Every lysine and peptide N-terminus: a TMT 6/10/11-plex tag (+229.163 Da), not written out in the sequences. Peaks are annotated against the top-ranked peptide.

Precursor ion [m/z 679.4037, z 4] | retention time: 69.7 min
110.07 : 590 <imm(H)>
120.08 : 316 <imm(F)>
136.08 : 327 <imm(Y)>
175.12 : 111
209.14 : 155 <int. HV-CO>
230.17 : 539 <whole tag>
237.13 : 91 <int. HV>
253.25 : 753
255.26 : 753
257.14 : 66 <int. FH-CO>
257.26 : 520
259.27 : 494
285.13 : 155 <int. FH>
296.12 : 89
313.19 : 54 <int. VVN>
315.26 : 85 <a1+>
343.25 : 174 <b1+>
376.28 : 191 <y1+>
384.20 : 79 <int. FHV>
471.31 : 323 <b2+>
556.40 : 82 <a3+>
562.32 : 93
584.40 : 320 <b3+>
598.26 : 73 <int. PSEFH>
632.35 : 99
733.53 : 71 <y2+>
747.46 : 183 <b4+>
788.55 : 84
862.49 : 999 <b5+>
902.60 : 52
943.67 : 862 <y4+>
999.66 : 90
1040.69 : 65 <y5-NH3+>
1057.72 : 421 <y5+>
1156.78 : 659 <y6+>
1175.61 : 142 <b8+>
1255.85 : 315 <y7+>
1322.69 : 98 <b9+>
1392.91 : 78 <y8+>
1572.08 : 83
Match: LQLYDPSEFHVVNPLKK (confident)
Theoretical neutral mass: 2713.5776 Da; Backbone bonds with an ion: 13 of 16; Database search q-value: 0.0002; From protein: Amine oxidase (KIW84_053182, A0A9D4WPS3); Residues: 577-593; Protein's organism: Pisum sativum; Observed mass: 2713.586 Da

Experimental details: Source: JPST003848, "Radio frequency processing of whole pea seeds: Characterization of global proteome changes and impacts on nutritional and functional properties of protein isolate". The origin of the sample is Lathyrus oleraceus subsp. oleraceus. Sample details: material: seed protein isolate. The protease used was trypsin. Acquisition was done on Q Exactive.